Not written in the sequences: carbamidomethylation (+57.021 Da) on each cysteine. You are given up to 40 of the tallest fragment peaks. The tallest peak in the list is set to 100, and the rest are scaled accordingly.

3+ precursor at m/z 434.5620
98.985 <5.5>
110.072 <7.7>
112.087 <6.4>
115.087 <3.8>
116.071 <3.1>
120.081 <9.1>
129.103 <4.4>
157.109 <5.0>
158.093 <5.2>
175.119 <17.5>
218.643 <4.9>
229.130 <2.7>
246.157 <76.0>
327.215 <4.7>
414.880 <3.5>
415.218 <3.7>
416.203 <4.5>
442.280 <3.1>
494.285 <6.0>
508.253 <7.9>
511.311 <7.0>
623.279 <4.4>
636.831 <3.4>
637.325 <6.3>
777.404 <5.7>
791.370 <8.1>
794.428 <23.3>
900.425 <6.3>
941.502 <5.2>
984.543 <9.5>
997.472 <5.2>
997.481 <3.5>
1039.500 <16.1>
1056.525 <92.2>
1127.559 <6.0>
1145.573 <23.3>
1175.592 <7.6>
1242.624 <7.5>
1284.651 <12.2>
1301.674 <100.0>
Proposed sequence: RPTRPADFDAR, almost certain, 99%
Formula: C55H88N20O17
Monoisotopic mass: 1300.6636 Da
Mass error: +0.4 ppm
Measured neutral mass: 1300.664 Da
Order not fixed by the main ion series: P2-R4, P5-A6
Fragment ions: y1 at 175.119, y2 at 246.157, y4 at 508.253, y5 at 623.279, y7 at 791.370, y10 at 1145.573, b4 at 511.311, b7 at 794.428, b8 at 941.502, b9 at 1056.525, b10 at 1127.559, y1-H2O at 157.109, y1-NH3 at 158.093, y2-NH3 at 229.130, b4-NH3 at 494.285, b7-NH3 at 777.404, b9-NH3 at 1039.500, a3 at 327.215, parent at 1301.674, imm R-NH3 at 112.087, imm F at 120.081

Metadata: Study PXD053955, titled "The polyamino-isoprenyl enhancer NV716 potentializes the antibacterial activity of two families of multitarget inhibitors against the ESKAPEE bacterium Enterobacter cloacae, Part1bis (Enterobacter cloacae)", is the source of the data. Sample from Enterobacter cloacae. Sample details: strain: ATCC 23355; material: cell lysate; extract: streptavidin enrichment of click-labelled proteins. Proteins were subjected to digestion with trypsin. The instrument used was Q Exactive Plus. The peak lists were processed by MaxQuant, which moves fragments of known charge to their 1+ m/z.